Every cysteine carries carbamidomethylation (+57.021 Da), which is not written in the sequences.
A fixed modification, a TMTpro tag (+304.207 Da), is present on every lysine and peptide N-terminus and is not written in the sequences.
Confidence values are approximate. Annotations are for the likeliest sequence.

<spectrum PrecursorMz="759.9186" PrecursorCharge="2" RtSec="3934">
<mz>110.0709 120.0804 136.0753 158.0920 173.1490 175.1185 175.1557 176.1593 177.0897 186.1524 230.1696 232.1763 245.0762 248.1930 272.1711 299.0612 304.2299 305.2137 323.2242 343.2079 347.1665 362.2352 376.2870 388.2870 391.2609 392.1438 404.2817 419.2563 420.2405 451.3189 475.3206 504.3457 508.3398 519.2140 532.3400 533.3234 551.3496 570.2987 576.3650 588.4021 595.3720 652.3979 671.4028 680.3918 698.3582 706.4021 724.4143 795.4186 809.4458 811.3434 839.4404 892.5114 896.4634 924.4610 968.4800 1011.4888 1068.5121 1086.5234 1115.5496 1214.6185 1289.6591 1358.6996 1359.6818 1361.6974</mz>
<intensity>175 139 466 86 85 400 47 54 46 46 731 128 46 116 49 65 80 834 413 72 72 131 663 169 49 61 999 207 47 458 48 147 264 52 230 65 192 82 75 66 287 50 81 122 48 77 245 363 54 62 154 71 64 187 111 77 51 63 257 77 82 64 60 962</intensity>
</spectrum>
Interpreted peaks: {"451.3189": "y1", "508.3398": "y2", "595.3720": "y3", "724.4143": "y4", "839.4404": "y5", "968.4800": "y6", "1115.5496": "y7", "404.2817": "b1", "551.3496": "b2", "680.3918": "b3", "795.4186": "b4", "924.4610": "b5", "1011.4888": "b6", "1068.5121": "b7", "706.4021": "y4-H2O", "376.2870": "a1", "652.3979": "a3", "896.4634": "a5", "392.1438": "internal FED", "120.0804": "imm F", "305.2137": "cleaved tag"}
Matches:
* VFEDESGK (confidence 0.99)
Modifications: only the fixed ones | Molecular formula: C55[13C]14H109N11[15N]4O22 | Bonds covered: 7 of 7 | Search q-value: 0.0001 | From protein: D-aminoacyl-tRNA deacylase 1 (Dtd1, Q9DD18) | Residues: 54-61 | Species: Mus musculus | Precursor neutral mass: 1517.823 Da

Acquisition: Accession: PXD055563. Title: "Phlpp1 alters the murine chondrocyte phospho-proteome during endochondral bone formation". Organism(s): Mus musculus. Sample details: material: chondrocytes; extract: total protein (unenriched); fraction: 10. Peptides were produced with trypsin as the protease. Instrument | Orbitrap Fusion Lumos.